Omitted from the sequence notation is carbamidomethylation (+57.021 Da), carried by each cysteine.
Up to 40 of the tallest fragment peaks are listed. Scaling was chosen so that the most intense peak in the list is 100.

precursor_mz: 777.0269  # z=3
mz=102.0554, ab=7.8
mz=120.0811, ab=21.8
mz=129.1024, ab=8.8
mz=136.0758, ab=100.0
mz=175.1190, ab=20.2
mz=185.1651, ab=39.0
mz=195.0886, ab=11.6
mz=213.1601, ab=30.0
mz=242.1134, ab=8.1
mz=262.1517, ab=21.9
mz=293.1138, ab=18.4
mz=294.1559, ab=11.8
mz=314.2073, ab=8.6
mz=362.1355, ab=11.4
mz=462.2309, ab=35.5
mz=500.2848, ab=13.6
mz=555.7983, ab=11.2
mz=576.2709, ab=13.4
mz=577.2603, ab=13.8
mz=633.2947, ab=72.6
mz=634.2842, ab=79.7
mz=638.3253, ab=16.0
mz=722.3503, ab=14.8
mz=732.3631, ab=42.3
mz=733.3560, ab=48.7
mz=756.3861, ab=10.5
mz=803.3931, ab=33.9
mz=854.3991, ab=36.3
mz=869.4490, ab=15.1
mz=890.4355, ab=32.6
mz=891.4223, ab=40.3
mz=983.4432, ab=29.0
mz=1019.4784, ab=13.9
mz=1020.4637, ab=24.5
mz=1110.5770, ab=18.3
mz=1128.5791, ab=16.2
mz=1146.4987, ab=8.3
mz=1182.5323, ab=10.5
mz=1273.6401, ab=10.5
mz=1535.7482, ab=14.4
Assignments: 175.12 (y1), 638.33 (y5), 854.40 (y7), 983.44 (y8), 1146.50 (y9), 195.09 (b2), 294.16 (b3), 722.35 (b7), 102.06 (immonium E), 120.08 (immonium F), 136.08 (immonium Y)
Likeliest peptide: GHVPTTEFLSNYESESYVNR
Match probability: 90%
Monoisotopic mass: 2328.0659 Da | Precursor mass error: -3.0 ppm | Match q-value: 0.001 | Protein match: Acetyl-CoA carboxylase, putative (Tb08.10K10.720, Q57YR7) | Protein positions: 569-588 | Species: Trypanosoma brucei | Termini: one end was not made by the enzyme | Stretches of unproven order: G1-H2, P4-E7, F8-N11, S14-E15, S16-N19

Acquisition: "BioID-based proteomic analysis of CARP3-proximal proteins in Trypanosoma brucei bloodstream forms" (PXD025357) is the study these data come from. The sample derives from Trypanosoma brucei. The sample: material: cells; time: bloodstream form. The sample was digested using trypsin. Instrument for these spectra: Q Exactive. Fragment peaks have been charge-reduced to 1+ wherever their charge could be determined.